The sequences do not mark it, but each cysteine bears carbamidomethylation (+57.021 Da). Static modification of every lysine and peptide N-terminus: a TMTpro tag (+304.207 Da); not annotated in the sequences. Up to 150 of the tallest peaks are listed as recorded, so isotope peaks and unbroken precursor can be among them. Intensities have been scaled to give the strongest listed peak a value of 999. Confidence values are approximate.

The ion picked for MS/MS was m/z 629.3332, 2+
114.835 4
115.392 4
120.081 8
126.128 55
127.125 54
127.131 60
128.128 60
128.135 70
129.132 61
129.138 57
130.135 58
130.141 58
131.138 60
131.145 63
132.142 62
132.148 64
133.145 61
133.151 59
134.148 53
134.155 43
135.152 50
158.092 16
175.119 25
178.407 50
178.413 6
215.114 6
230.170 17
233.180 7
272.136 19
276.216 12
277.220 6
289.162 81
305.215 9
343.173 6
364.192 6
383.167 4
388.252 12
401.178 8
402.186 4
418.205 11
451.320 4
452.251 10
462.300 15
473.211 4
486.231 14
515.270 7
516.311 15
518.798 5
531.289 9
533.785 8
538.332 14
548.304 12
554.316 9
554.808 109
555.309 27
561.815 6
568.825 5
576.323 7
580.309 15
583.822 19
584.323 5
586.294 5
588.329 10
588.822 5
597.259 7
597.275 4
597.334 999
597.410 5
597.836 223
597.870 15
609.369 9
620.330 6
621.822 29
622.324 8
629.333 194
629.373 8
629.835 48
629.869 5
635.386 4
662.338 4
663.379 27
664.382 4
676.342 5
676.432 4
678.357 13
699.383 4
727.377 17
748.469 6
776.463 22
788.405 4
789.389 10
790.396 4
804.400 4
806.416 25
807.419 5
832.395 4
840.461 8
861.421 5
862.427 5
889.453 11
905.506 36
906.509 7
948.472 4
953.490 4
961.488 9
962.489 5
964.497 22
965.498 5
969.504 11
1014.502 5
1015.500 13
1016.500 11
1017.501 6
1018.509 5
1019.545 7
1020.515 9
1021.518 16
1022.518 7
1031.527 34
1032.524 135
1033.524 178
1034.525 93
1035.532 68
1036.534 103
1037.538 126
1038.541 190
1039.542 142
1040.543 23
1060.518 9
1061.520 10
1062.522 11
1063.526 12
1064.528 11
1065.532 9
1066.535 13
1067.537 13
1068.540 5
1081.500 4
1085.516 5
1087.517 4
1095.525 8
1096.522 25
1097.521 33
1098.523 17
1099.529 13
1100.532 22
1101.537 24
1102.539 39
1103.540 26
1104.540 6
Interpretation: M[+15.9949]QFIEGGR
Est. probability: 0.90
Modified residues: oxidation on M1 | Formula: C48[13C]7H89N13[15N]2O16S | Calculated mass: 1256.6508 Da | Mass error: +0.8 ppm | Matched intensity: 58% | Observed mass: 1256.652 Da | Peptide ends: one end was not made by the enzyme
Annotated peaks: 120.08: imm F, 126.13: tag reporter, 127.13: tag reporter, 127.13: tag reporter, 128.13: tag reporter, 128.14: tag reporter, 129.13: tag reporter, 129.14: tag reporter, 130.14: tag reporter, 130.14: tag reporter, 131.14: tag reporter, 131.15: tag reporter, 132.14: tag reporter, 132.15: tag reporter, 133.15: tag reporter, 133.15: tag reporter, 134.15: tag reporter, 134.16: tag reporter, 135.15: tag reporter, 158.09: y(1)-NH3, 175.12: y(1), 215.11: y(2)-NH3, 272.14: y(3)-NH3, 289.16: y(3), 305.22: cleaved tag, 401.18: y(4)-NH3, 418.21: y(4), 452.25: b(1), 516.31: b(2)-CH4SO, 531.29: y(5), 580.31: b(2), 597.33: precursor-CH4SO++, 597.84: precursor-CH4SO++ M+1, 620.33: precursor-H2O++, 629.33: precursor++, 629.84: precursor++ M+1, 663.38: b(3)-CH4SO, 664.38: b(3)-CH4SO M+1, 678.36: y(6), 699.38: a(3), 727.38: b(3), 776.46: b(4)-CH4SO, 788.41: y(7)-H2O, 789.39: y(7)-NH3, 790.40: y(7)-NH3 M+1, 806.42: y(7), 807.42: y(7) M+1, 840.46: b(4), 905.51: b(5)-CH4SO, 906.51: b(5)-CH4SO M+1, 969.50: b(5), 1019.55: b(7)-CH4SO

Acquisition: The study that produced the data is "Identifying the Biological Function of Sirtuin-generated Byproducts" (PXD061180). The sample was taken from Homo sapiens. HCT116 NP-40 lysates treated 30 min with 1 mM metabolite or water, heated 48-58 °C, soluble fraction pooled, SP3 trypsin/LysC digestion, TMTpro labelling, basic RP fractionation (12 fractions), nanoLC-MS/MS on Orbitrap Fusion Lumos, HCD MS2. Sample details: strain: HCT116; material: cell lysate; extract: soluble fraction after 48-58 °C heat gradient; multiplexed treatments: water control, O-acetyl-ADP-ribose, ADP-ribose, nicotinamide, NAD, AMP (1 mM each). Proteins were proteolysed with trypsin. Precursors were fragmented using HCD; instrument: Orbitrap Fusion Lumos.